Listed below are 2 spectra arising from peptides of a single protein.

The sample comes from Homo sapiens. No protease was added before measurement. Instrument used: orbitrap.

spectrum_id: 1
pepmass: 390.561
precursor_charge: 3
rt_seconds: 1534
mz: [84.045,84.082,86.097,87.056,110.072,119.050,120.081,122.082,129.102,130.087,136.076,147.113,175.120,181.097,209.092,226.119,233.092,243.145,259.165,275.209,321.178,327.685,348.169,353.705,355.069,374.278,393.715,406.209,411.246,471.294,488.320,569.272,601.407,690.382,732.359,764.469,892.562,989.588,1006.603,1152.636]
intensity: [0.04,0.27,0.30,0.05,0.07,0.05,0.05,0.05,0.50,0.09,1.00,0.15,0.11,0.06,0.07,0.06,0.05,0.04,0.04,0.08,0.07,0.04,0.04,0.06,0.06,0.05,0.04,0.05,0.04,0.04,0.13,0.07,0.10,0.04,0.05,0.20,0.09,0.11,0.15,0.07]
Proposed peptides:
#1 YNKYINVKK (near certain)
Peaks accounted for:
- imm. K-NH3, 84.082
- imm. L/I, 86.097
- imm. N, 87.056
- y1-H2O, 129.102
- y1-NH3, 130.087
- imm. Y, 136.076
- y1, 147.113
- int(NK), 243.145
- y2, 275.209
- y3, 374.278
- b3, 406.209
- y4-NH3, 471.294
- y4, 488.320
- b4, 569.272
- y5, 601.407
- y6, 764.469
- y7, 892.562
- y8-NH3, 989.588
- y8, 1006.603

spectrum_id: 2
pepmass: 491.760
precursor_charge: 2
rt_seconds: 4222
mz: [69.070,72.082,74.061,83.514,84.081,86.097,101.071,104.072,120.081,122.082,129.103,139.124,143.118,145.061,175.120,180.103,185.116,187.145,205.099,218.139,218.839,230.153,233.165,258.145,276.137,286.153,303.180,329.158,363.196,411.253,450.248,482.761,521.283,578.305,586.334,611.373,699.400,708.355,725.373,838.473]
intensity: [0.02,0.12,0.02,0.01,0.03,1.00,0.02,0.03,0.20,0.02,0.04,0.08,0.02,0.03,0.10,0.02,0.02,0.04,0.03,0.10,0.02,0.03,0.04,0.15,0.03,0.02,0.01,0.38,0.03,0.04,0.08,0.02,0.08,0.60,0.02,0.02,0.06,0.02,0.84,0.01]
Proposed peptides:
#1 SGIFGAFQR (near certain)
Peaks accounted for:
- imm. L/I, 86.097
- imm. Q, 101.071
- imm. F, 120.081
- b2, 145.061
- y1, 175.120
- int(FG), 205.099
- a3, 230.153
- b3, 258.145
- int(FQ), 276.137
- y2-NH3, 286.153
- y2, 303.180
- y6^2+, 363.196
- y3, 450.248
- p-H2O^2+, 482.761
- y4, 521.283
- y5, 578.305
- y6-NH3, 708.355
- y6, 725.373
- y7, 838.473

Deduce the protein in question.
ATP synthase F(0) complex subunit f, mitochondrial (ATP5MF, P56134).

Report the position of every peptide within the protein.
SGIFGAFQR (38-46), YNKYINVKK (52-60).

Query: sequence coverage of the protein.
Coverage by residue: 18 of 94 (19%).